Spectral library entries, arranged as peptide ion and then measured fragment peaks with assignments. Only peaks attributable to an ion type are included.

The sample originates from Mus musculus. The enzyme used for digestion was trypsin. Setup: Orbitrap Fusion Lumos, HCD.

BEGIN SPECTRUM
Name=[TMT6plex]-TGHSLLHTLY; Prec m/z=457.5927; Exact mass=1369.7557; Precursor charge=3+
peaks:
136.076: 0.27 [imm(Y)]
182.081: 0.17 [y1]
221.103: 0.22 [internal HT-H2O]
223.155: 0.10 [internal LH-CO]
230.170: 0.13 [whole tag]
239.114: 0.17 [internal HT]
251.150: 0.17 [internal LH]
263.153: 0.50 [b3(2+)]
295.166: 0.05 [y2]
297.664: 0.55 [b4-H2O(2+)]
303.223: 0.06 [a1]
306.669: 0.93 [b4(2+)]
331.218: 0.20 [b1]
334.188: 0.11 [internal LHT-H2O]
352.198: 0.10 [internal LHT]
354.206: 0.54 [b5-H2O(2+)]
360.245: 0.11 [a2]
363.211: 0.60 [b5(2+)]
388.240: 1.00 [b2]
410.748: 0.08 [b6-H2O(2+)]
419.753: 0.26 [b6(2+)]
451.267: 0.05 [internal HSLL]
465.281: 0.09 [internal LLHT]
488.283: 0.06 [b7(2+)]
497.304: 0.17 [a3]
515.261: 0.06 [y4-H2O]
525.299: 0.32 [b3]
529.801: 0.12 [b8-H2O(2+)]
584.336: 0.16 [a4]
594.320: 0.23 [b4-H2O]
612.330: 0.72 [b4]
697.419: 0.32 [a5]
707.404: 0.25 [b5-H2O]
725.414: 0.96 [b5]
810.503: 0.31 [a6]
820.488: 0.15 [b6-H2O]
838.498: 1.00 [b6]
END SPECTRUM
How sure: confident

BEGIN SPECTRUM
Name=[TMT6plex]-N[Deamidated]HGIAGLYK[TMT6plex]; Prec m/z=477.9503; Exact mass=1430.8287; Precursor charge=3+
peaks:
136.076: 0.13 [imm(Y)]
143.118: 0.12 [internal GI-CO]
171.113: 0.02 [internal GI]
195.088: 0.01 [internal HG]
230.170: 0.29 [whole tag]
232.626: 0.02 [b2-H2O(2+)]
241.632: 0.84 [b2(2+)]
242.150: 0.03 [internal GIA]
261.137: 0.03 [b3-H2O(2+)]
270.143: 0.54 [b3(2+)]
326.685: 0.12 [b4(2+)]
345.197: 0.41 [b1]
353.198: 0.02 [b5-H2O(2+)]
359.249: 0.02 [y1-NH3]
362.203: 0.08 [b5(2+)]
376.276: 0.62 [y1]
390.714: 0.10 [b6(2+)]
454.262: 0.02 [a2]
464.245: 0.02 [b2-H2O]
482.256: 0.21 [b2]
511.283: 0.09 [a3]
521.267: 0.05 [b3-H2O]
539.278: 1.00 [b3]
539.339: 0.86 [y2]
624.366: 0.09 [a4]
652.362: 0.08 [b4]
652.423: 0.13 [y3]
709.445: 0.39 [y4]
723.399: 0.05 [b5]
752.426: 0.02 [a6]
780.421: 0.13 [b6]
780.482: 0.36 [y5]
END SPECTRUM
How sure: confident

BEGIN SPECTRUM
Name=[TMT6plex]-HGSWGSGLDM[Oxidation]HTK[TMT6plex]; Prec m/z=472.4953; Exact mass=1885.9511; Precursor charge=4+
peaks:
145.061: 0.04 [internal GS]
159.092: 1.00 [imm(W)]
184.118: 0.33 [b1(2+)]
212.629: 0.10 [b2(2+)]
230.170: 0.42 [whole tag]
247.140: 0.07 [b3-H2O(2+)]
256.145: 0.10 [b3(2+)]
286.140: 0.08 [internal GLD]
298.690: 0.19 [y3-H2O(2+)]
307.695: 0.14 [y3(2+)]
339.235: 0.12 [a1]
349.214: 0.07 [y4-CH4SO(2+)]
367.230: 0.30 [b1]
368.691: 0.14 [b5-H2O(2+)]
376.276: 0.44 [y1]
381.213: 0.05 [y4(2+)]
424.251: 0.30 [b2]
459.313: 0.08 [y2-H2O]
477.324: 0.82 [y2]
483.288: 0.29 [a3]
493.273: 0.19 [b3-H2O]
511.283: 0.68 [b3]
596.372: 0.09 [y3-H2O]
614.383: 0.30 [y3]
669.368: 0.05 [a4]
697.362: 0.04 [b4]
697.419: 0.13 [y4-CH4SO]
754.383: 0.05 [b5]
812.446: 0.11 [y5-CH4SO]
898.437: 0.04 [b7]
END SPECTRUM
How sure: confident

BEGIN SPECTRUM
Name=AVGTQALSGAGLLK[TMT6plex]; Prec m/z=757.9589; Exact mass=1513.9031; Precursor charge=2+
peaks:
141.066: 0.06 [internal GT-H2O]
143.118: 0.18 [a2]
159.076: 0.07 [internal GT]
171.113: 0.12 [b2]
200.103: 0.11 [internal QA]
228.134: 0.10 [b3]
230.113: 0.10 [internal TQ]
230.170: 0.48 [whole tag]
242.150: 0.06 [internal AGL]
269.125: 0.15 [internal GTQ-H2O]
283.141: 0.05 [internal TQA-H2O]
287.135: 0.13 [internal GTQ]
301.151: 0.06 [internal TQA]
311.171: 0.08 [b4-H2O]
313.187: 0.07 [internal QAL]
358.172: 0.12 [internal GTQA]
376.276: 0.73 [y1]
386.204: 0.07 [internal VGTQ]
429.266: 0.09 [y7-NH3(2+)]
439.230: 0.07 [b5-H2O]
457.241: 0.07 [b5]
489.360: 0.45 [y2]
510.266: 0.06 [b6-H2O]
602.444: 0.13 [y3]
659.465: 0.49 [y4]
730.503: 0.19 [y5]
787.524: 0.61 [y6]
856.546: 0.07 [y7-H2O]
874.556: 1.00 [y7]
987.640: 0.46 [y8]
1058.676: 0.32 [y9]
1186.735: 0.06 [y10]
END SPECTRUM
How sure: confident